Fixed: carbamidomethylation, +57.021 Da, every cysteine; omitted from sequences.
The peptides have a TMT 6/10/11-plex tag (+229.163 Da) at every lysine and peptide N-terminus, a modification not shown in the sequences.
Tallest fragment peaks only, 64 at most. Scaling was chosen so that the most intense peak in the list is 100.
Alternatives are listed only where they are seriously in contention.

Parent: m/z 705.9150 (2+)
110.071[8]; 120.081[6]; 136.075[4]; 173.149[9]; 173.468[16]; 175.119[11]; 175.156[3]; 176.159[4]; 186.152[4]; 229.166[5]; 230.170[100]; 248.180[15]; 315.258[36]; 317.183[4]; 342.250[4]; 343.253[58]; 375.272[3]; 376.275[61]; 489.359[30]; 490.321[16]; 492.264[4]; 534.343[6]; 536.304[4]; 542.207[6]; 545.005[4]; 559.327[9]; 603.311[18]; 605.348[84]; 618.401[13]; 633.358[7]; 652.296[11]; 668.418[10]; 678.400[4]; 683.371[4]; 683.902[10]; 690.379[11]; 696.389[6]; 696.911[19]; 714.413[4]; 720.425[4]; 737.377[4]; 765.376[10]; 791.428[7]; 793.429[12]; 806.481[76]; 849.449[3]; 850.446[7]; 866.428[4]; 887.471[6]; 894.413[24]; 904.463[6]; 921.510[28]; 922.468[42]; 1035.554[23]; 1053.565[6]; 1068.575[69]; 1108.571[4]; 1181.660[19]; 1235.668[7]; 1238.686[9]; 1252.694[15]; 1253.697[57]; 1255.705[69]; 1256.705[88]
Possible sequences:
1. IFDTSEIK (almost certain)
Mods: only the fixed ones
Formula: C59[13C]8H109N11[15N]2O19
Theoretical neutral mass: 1409.8172 Da
Intensity explained: 55%
Cleavages seen: 6 of 7
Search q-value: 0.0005
Protein's organism: Chaetomium thermophilum
Neutral mass: 1409.815 Da
Residues the ladder does not order: T4-S5
What each peak is: 120.08 is Imm-F | 230.17 is whole tag | 315.26 is a1+ | 343.25 is b1+ | 376.28 is y1+ | 489.36 is y2+ | 490.32 is b2+ | 605.35 is b3+ | 618.40 is y3+ | 696.91 is precursor-H2O++ | 793.43 is b5+ | 806.48 is y5+ | 904.46 is b6-H2O+ | 921.51 is y6+ | 922.47 is b6+ | 1035.55 is b7+ | 1068.58 is y7+

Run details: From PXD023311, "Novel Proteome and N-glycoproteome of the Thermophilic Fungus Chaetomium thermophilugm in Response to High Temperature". The sample material stems from Thermochaetoides thermophila. Conditions of this sample: strain: CGMCC 3.17990; material: mycelium; medium: CCM medium; time: 3 days growth; temperature: 30, 50 and 55 °C mixed in one TMT set; fraction: 2. The proteins had been digested by trypsin. Instrument: Q Exactive Plus; fragmentation: HCD.